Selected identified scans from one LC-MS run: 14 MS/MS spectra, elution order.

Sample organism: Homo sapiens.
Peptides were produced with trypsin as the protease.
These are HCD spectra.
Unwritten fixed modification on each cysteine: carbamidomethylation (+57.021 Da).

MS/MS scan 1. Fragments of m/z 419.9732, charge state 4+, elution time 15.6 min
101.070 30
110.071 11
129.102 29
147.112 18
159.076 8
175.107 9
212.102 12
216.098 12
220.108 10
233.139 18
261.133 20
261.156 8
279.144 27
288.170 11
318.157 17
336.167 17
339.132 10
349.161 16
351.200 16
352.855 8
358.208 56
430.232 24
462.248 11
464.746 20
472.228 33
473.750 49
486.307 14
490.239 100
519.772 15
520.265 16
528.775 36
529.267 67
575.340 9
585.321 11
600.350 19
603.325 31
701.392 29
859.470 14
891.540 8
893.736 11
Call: (ac)-VHGPGIQSGTTNKPNK
Chance of being right: 99%
Formula: C71H117N23O24
Intensity explained: 86%
Source protein: Filamin-A (FLNA, P21333)
Organism: Homo sapiens
Neutral mass: 1675.864 Da
Order taken from the database: V1-H2, P4-G5, G9-T10
Fragment annotation: 101.070 [Imm-Q] | 110.071 [Imm-H] | 129.102 [y1-H2O] | 147.112 [y1] | 159.076 [int(GT)] | 212.102 [int(PN)] | 216.098 [int(QS)] | 261.133 [b2-H2O] | 261.156 [y2] | 279.144 [b2] | 318.157 [b3-H2O] | 336.167 [b3] | 349.161 [int(HGPG)] | 351.200 [y6++] | 358.208 [y3] | 430.232 [y8++] | 462.248 [a5] | 464.746 [y9-H2O++] | 472.228 [b5-H2O] | 473.750 [y9++] | 486.307 [y4] | 490.239 [b5] | 528.775 [y10-H2O++] | 529.267 [y10-NH3++] | 585.321 [b6-H2O] | 600.350 [y5] | 603.325 [b6] | 701.392 [y6] | 859.470 [y8]

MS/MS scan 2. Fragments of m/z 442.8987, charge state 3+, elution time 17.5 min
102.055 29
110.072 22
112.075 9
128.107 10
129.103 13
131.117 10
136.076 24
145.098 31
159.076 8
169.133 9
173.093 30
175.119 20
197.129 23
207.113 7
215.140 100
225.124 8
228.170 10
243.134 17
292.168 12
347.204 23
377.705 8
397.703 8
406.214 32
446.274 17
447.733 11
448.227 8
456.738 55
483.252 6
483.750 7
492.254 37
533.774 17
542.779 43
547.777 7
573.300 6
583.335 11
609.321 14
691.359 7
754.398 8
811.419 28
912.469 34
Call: (ac)-SLTATGGNHVTAR
Chance of being right: 99%
Formula: C54H91N19O20
Intensity explained: 81%
Source protein: Filamin-C (FLNC, Q14315)
Organism: Homo sapiens
Neutral mass: 1325.674 Da
Order taken from the database: S1-L2, G7-N8, T11-A12
Fragment annotation: 102.055 [a1] | 110.072 [Imm-H] | 145.098 [int(TA-CO)] | 159.076 [int(TG)] | 173.093 [int(TA)] | 175.119 [y1] | 215.140 [a2] | 225.124 [b2-H2O] | 243.134 [b2] | 292.168 [y5++] | 347.204 [y3] | 377.705 [y7++] | 397.703 [y8-NH3++] | 406.214 [y8++] | 446.274 [y4] | 447.733 [y9-H2O++] | 448.227 [y9-NH3++] | 456.738 [y9++] | 483.252 [y10-H2O++] | 483.750 [y10-H2O++ isotope] | 492.254 [y10++] | 533.774 [y11-H2O++] | 542.779 [y11++] | 583.335 [y5] | 754.398 [y7] | 811.419 [y8] | 912.469 [y9]

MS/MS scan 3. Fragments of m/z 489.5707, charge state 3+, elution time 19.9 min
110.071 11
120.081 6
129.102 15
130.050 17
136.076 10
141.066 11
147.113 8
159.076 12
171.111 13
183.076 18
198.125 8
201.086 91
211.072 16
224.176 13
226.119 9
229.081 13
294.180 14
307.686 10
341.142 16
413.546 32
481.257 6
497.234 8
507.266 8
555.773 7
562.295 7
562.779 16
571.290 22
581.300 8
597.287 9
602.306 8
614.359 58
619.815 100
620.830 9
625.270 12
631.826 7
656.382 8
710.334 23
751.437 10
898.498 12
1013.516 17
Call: (ac)-DAPQDFHPDRVK
Chance of being right: 99%
Formula: C64H95N19O21
Intensity explained: 70%
Source protein: Filamin-A (FLNA, P21333)
Organism: Homo sapiens
Neutral mass: 1465.690 Da
Order taken from the database: D1-A2, F6-H7, P8-V11
Fragment annotation: 110.071 [Imm-H] | 120.081 [Imm-F] | 129.102 [y1-H2O] | 130.050 [a1] | 147.113 [y1] | 198.125 [int(PQ-CO)] | 201.086 [a2] | 211.072 [b2-H2O] | 226.119 [int(PQ)] | 229.081 [b2] | 307.686 [y5++] | 413.546 [y10+++] | 507.266 [y8++] | 562.295 [y9-H2O++] | 562.779 [y9-NH3++] | 571.290 [y9++] | 614.359 [y5] | 619.815 [y10++] | 625.270 [int(PQDFH)] | 898.498 [y7] | 1013.516 [y8]

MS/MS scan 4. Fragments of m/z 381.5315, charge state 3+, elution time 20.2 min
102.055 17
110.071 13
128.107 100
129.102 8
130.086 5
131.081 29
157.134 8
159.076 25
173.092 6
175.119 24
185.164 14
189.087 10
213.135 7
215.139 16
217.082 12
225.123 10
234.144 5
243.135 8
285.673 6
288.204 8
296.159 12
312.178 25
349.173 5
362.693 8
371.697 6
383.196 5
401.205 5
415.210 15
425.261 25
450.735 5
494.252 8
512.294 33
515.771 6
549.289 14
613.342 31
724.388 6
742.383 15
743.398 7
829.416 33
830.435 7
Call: (ac)-LSASETSLHR
Chance of being right: 99%
Formula: C47H79N15O18
Intensity explained: 82%
Source protein: Early endosome antigen 1 (EEA1, Q15075)
Organism: Homo sapiens
Neutral mass: 1141.573 Da
Order taken from the database: none
Fragment annotation: 102.055 [Imm-E] | 110.071 [Imm-H] | 128.107 [a1] | 131.081 [int(SA-CO)] | 159.076 [int(SA)] | 175.119 [y1] | 189.087 [int(TS)] | 213.135 [y3++] | 215.139 [a2] | 217.082 [int(SE)] | 225.123 [b2-H2O] | 243.135 [b2] | 296.159 [b3-H2O] | 312.178 [y2] | 362.693 [y6-H2O++] | 371.697 [y6++] | 383.196 [b4-H2O] | 401.205 [b4] | 415.210 [y7++] | 425.261 [y3] | 450.735 [y8++] | 494.252 [y9++] | 512.294 [y4] | 613.342 [y5] | 742.383 [y6] | 829.416 [y7]

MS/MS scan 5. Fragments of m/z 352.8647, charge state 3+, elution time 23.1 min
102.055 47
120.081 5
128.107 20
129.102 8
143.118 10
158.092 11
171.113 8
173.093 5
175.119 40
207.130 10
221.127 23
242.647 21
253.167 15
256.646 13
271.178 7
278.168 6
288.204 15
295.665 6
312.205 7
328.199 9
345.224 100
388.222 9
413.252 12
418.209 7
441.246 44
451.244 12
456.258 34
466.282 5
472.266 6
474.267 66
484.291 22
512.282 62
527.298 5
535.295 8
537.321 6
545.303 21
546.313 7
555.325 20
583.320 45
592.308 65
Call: (ac)-LREAAEGLR
Chance of being right: 99%
Formula: C44H77N15O15
Intensity explained: 77%
Neutral mass: 1055.572 Da
Order taken from the database: none
Fragment annotation: 102.055 [Imm-E] | 128.107 [a1] | 143.118 [int(GL-CO)] | 158.092 [y1-NH3] | 171.113 [int(GL)] | 175.119 [y1] | 221.127 [b3++] | 256.646 [b4++] | 271.178 [y2-NH3] | 288.204 [y2] | 312.205 [b2] | 328.199 [y3-NH3] | 345.224 [y3] | 413.252 [a3] | 441.246 [b3] | 451.244 [y8++] | 456.258 [y4-H2O] | 474.267 [y4] | 484.291 [a4] | 512.282 [b4] | 527.298 [y5-H2O] | 545.303 [y5] | 555.325 [a5] | 583.320 [b5]

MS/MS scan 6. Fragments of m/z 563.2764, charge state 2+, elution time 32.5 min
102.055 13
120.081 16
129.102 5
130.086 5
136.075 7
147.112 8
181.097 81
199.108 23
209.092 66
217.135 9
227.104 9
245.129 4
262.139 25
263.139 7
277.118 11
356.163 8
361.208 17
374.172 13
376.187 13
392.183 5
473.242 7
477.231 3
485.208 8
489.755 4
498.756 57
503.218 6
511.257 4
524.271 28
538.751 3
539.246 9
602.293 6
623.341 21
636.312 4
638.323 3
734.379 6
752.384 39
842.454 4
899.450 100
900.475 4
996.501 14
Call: (ac)-SPFEVYVDK
Chance of being right: 99%
Formula: C53H76N10O17
Intensity explained: 82%
Source protein: Filamin-A (FLNA, P21333)
Organism: Homo sapiens
Neutral mass: 1124.538 Da
Order taken from the database: none
Fragment annotation: 102.055 [a1] | 120.081 [Imm-F] | 129.102 [y1-H2O] | 130.086 [y1-NH3] | 136.075 [Imm-Y] | 147.112 [y1] | 199.108 [a2] | 209.092 [b2-H2O] | 217.135 [int(PF-CO)] | 227.104 [b2] | 245.129 [int(PF)] | 262.139 [y2] | 263.139 [int(VY)] | 277.118 [int(FE)] | 356.163 [b3-H2O] | 361.208 [y3] | 374.172 [b3] | 376.187 [int(FEV)] | 392.183 [int(EVY)] | 473.242 [int(PFEV)] | 477.231 [int(VYVD)] | 485.208 [b4-H2O] | 489.755 [y8-H2O++] | 498.756 [y8++] | 503.218 [b4] | 524.271 [y4] | 623.341 [y5] | 734.379 [y6-H2O] | 752.384 [y6] | 899.450 [y7] | 996.501 [y8]

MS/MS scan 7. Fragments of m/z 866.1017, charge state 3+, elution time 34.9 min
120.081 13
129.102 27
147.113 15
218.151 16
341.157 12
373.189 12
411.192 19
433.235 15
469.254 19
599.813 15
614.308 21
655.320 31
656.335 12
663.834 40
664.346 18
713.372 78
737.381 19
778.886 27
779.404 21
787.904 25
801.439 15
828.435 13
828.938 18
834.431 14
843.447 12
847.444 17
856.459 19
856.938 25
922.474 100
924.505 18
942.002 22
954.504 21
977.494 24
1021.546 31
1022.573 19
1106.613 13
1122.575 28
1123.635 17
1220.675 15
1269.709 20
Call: YKGQHVPGSPFQFTVGPLGEGGAHK with an M+1 precursor
Chance of being right: 85%
Could also be: none of these (15%)
Formula: C119H175N33O33
Intensity explained: 64%
Source protein: Filamin-A (FLNA, P21333)
Organism: Homo sapiens
Neutral mass: 2595.283 Da (M+1 peak)
Order taken from the database: Y1-H5, P7-F11, P17-L18, G19-E20, G21-H24
Fragment annotation: 120.081 [Imm-F] | 129.102 [y1-H2O] | 147.113 [y1] | 373.189 [int(PFQ)] | 433.235 [y9++] | 469.254 [y5] | 599.813 [b11++] | 614.308 [b5] | 655.320 [y7] | 663.834 [b12++] | 713.372 [b6] | 737.381 [b13++] | 778.886 [b14-H2O++] | 787.904 [b14++] | 828.435 [b15-H2O++] | 828.938 [b15-H2O++ isotope] | 847.444 [y9-H2O] | 856.938 [b16-H2O++] | 922.474 [y10] | 1021.546 [y11] | 1122.575 [y12]

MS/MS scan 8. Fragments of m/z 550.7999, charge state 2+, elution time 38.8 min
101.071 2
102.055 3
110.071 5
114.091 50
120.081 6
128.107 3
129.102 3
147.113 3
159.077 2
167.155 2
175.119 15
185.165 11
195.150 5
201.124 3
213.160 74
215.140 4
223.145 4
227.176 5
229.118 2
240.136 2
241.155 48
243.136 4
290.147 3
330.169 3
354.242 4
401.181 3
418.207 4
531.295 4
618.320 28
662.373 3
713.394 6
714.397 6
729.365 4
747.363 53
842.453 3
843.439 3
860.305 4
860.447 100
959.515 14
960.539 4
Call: (ac)-VVIESLQDR
Chance of being right: 99%
Formula: C47H81N13O17
Intensity explained: 83%
Source protein: Collagen alpha-1(XIV) chain (COL14A1, Q05707)
Organism: Homo sapiens
Neutral mass: 1099.585 Da
Order taken from the database: none
Fragment annotation: 101.071 [Imm-Q] | 102.055 [Imm-E] | 114.091 [a1] | 175.119 [y1] | 201.124 [int(SL)] | 213.160 [a2] | 215.140 [int(IE-CO)] | 223.145 [b2-H2O] | 241.155 [b2] | 243.136 [int(IE)] | 290.147 [y2] | 354.242 [b3] | 401.181 [y3-NH3] | 418.207 [y3] | 531.295 [y4] | 618.320 [y5] | 747.363 [y6] | 860.447 [y7] | 959.515 [y8]

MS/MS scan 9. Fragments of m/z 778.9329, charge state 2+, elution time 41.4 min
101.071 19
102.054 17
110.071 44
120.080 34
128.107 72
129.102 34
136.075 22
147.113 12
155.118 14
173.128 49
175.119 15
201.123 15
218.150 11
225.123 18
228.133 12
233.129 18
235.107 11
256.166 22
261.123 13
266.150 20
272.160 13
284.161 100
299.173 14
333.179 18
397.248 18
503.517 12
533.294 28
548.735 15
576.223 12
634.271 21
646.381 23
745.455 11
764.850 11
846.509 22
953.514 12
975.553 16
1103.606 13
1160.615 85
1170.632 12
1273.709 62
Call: (ac)-IQIGQETVITVDAK
Chance of being right: 99%
Formula: C68H117N17O24
Intensity explained: 64%
Source protein: Filamin-C (FLNC, Q14315)
Organism: Homo sapiens
Neutral mass: 1555.851 Da
Order taken from the database: I1-Q2, T10-V11
Fragment annotation: 101.071 [Imm-Q] | 102.054 [Imm-E] | 128.107 [a1] | 129.102 [y1-H2O] | 147.113 [y1] | 201.123 [y2-NH3] | 218.150 [y2] | 256.166 [a2] | 266.150 [b2-H2O] | 284.161 [b2] | 299.173 [int(QIG)] | 333.179 [y3] | 397.248 [b3] | 533.294 [y5] | 646.381 [y6] | 745.455 [y7] | 846.509 [y8] | 975.553 [y9] | 1103.606 [y10] | 1160.615 [y11] | 1273.709 [y12]

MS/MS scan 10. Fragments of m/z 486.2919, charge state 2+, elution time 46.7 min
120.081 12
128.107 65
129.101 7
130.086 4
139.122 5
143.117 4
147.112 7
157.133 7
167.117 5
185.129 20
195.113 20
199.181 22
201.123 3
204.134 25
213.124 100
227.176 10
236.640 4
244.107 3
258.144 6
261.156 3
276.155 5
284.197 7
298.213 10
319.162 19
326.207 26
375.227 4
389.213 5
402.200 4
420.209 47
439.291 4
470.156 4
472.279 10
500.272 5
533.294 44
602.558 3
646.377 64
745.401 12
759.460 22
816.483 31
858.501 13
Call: (ac)-IGILITDGK
Chance of being right: 99%
Formula: C44H78N10O14
Intensity explained: 84%
Source protein: Collagen alpha-1(XIV) chain (COL14A1, Q05707)
Organism: Homo sapiens
Neutral mass: 970.569 Da
Order taken from the database: none
Fragment annotation: 128.107 [a1] | 129.101 [y1-H2O] | 130.086 [y1-NH3] | 147.112 [y1] | 185.129 [a2] | 195.113 [b2-H2O] | 199.181 [int(IL-CO)] | 204.134 [y2] | 213.124 [b2] | 227.176 [int(IL)] | 258.144 [y5-H2O++] | 284.197 [int(GIL)] | 298.213 [a3] | 319.162 [y3] | 326.207 [b3] | 402.200 [y4-H2O] | 420.209 [y4] | 439.291 [b4] | 533.294 [y5] | 646.377 [y6] | 759.460 [y7] | 816.483 [y8]

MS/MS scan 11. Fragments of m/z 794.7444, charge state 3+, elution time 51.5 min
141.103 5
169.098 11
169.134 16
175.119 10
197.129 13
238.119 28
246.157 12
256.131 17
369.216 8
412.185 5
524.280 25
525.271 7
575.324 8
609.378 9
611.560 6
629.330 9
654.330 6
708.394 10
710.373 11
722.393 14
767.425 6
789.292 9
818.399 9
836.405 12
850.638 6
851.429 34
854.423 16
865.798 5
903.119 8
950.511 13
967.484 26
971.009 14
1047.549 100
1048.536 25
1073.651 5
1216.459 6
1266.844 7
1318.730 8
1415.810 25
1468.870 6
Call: (ac)-ASGPGLNASGIPASLPVEFTIDAR
Chance of being right: 90%
Formula: C105H168N28O35
Intensity explained: 68%
Source protein: Filamin-C (FLNC, Q14315)
Organism: Homo sapiens
Neutral mass: 2381.211 Da
Order taken from the database: A1-G5, N7-I11, A13-L15, T20-D22
Fragment annotation: 141.103 [int(PA-CO)] | 169.098 [int(PA)] | 169.134 [int(PV-CO)] | 175.119 [y1] | 197.129 [int(PV)] | 238.119 [int(PAS-H2O)] | 246.157 [y2] | 256.131 [int(PAS)] | 369.216 [int(IPAS)] | 412.185 [b5] | 524.280 [y9++] | 525.271 [b6] | 575.324 [y5] | 708.394 [y13++] | 722.393 [y6] | 836.405 [b10-H2O] | 851.429 [y7] | 950.511 [y8] | 967.484 [b11] | 1047.549 [y9] | 1318.730 [y12]

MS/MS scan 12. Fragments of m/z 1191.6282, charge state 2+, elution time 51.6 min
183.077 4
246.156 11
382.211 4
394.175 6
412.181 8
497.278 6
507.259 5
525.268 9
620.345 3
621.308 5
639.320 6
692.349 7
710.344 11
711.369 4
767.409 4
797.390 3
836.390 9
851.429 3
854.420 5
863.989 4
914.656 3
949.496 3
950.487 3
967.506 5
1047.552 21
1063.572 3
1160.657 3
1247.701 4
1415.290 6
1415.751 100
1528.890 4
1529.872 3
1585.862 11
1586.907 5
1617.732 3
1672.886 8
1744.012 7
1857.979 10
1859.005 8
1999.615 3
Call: (ac)-ASGPGLNASGIPASLPVEFTIDAR
Chance of being right: 90%
Formula: C105H168N28O35
Intensity explained: 74%
Source protein: Filamin-C (FLNC, Q14315)
Organism: Homo sapiens
Neutral mass: 2381.242 Da
Order taken from the database: A1-G5, G10-I11, P12-L15, E18-D22, A23-R24
Fragment annotation: 183.077 [b2-H2O] | 246.156 [y2] | 382.211 [int(PGLN)] | 394.175 [b5-H2O] | 412.181 [b5] | 507.259 [b6-H2O] | 525.268 [b6] | 621.308 [b7-H2O] | 639.320 [b7] | 692.349 [b8-H2O] | 710.344 [b8] | 797.390 [b9] | 836.390 [b10-H2O] | 851.429 [y7] | 950.487 [y8] | 1047.552 [y9] | 1415.751 [y13] | 1585.862 [y15] | 1672.886 [y16] | 1857.979 [y18]

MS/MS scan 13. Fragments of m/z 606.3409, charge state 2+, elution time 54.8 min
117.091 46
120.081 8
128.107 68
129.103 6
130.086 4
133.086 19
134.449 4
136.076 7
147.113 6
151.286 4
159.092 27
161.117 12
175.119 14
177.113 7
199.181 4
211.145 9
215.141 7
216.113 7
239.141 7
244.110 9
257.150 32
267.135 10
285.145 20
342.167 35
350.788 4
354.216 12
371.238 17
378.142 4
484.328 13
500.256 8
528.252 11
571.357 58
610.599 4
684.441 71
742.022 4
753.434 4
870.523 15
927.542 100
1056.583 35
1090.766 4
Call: (ac)-LEGWLSLPVR
Chance of being right: 99%
Formula: C57H90N14O15
Intensity explained: 77%
Source protein: Rho-associated protein kinase 2 (ROCK2, O75116)
Organism: Homo sapiens
Neutral mass: 1210.667 Da
Order taken from the database: P8-V9
Fragment annotation: 128.107 [a1] | 159.092 [Imm-W] | 175.119 [y1] | 211.145 [int(LP)] | 216.113 [int(GW-CO)] | 244.110 [int(GW)] | 257.150 [a2] | 267.135 [b2-H2O] | 285.145 [b2] | 342.167 [b3] | 354.216 [y3-NH3] | 371.238 [y3] | 484.328 [y4] | 528.252 [b4] | 571.357 [y5] | 684.441 [y6] | 870.523 [y7] | 927.542 [y8] | 1056.583 [y9]

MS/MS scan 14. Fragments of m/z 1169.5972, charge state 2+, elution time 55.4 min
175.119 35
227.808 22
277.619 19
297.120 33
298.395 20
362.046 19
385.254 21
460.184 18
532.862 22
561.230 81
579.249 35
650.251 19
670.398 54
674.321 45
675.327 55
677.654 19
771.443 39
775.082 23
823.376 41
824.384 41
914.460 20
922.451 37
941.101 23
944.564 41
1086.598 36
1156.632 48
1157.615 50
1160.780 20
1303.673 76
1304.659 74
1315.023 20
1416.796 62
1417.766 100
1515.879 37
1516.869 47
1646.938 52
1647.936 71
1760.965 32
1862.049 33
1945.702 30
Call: (ac)-GAGSYTIMVLFADQATPTSPIR
Chance of being right: 90%
Formula: C104H164N26O33S
Intensity explained: 35%
Source protein: Filamin-A (FLNA, P21333)
Organism: Homo sapiens
Neutral mass: 2337.180 Da
Order taken from the database: G1-T6, I7-M8, F11-A15, P17-S19, P20-I21
Fragment annotation: 175.119 [y1] | 297.120 [b4-H2O] | 385.254 [y3] | 460.184 [b5-H2O] | 561.230 [b6-H2O] | 579.249 [b6] | 670.398 [y6] | 674.321 [b7-H2O] | 771.443 [y7] | 823.376 [b8] | 824.384 [b8 isotope] | 922.451 [b9] | 1303.673 [y12]